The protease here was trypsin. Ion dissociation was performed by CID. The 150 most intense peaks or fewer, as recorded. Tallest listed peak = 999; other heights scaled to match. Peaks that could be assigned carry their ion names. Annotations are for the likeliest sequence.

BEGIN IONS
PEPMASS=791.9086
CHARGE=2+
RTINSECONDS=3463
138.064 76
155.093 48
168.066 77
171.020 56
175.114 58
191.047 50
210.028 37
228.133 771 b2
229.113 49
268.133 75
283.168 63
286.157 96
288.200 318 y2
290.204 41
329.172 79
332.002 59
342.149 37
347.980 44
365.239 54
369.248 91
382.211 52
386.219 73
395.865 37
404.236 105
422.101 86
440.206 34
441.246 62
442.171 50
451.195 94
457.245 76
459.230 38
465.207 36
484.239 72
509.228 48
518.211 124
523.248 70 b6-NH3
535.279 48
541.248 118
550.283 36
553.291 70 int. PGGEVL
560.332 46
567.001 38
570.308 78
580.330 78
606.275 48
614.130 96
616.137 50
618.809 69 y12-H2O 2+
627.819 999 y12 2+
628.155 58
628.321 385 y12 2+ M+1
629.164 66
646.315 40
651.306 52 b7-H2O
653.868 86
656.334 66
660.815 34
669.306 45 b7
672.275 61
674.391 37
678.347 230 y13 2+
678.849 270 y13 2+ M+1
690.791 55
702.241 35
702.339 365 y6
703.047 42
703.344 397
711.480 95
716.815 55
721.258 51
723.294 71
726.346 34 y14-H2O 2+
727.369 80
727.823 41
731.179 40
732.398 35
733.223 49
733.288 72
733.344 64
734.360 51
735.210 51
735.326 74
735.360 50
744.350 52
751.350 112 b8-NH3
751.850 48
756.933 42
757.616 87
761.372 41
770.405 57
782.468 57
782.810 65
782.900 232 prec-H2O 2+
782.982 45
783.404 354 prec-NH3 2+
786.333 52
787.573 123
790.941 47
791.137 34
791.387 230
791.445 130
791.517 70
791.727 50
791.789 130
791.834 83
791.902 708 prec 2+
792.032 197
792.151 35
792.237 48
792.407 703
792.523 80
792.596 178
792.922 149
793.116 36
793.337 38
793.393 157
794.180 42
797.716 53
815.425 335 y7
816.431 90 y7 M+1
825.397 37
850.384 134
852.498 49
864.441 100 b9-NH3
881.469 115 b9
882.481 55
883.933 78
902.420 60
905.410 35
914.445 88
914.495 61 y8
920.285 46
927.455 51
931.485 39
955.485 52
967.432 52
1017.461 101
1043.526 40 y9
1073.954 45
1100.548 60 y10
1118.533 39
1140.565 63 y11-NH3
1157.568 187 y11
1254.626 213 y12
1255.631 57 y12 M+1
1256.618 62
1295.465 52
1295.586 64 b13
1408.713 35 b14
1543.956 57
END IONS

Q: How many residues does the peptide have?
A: Peptide length = 15 residues.

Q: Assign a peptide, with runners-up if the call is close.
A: LNTPGGEVLPSDDIR
Match probability: 0.99
Close rivals: none close

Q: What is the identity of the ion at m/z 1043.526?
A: Ion: y9. m/z: 1043.526. Corresponds to the last 9 residues (EVLPSDDIR), charge 1+.

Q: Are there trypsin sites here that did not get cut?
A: No missed cleavages.

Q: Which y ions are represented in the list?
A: y2, y6, y7, y8, y9, y10, y11, y12 and y13.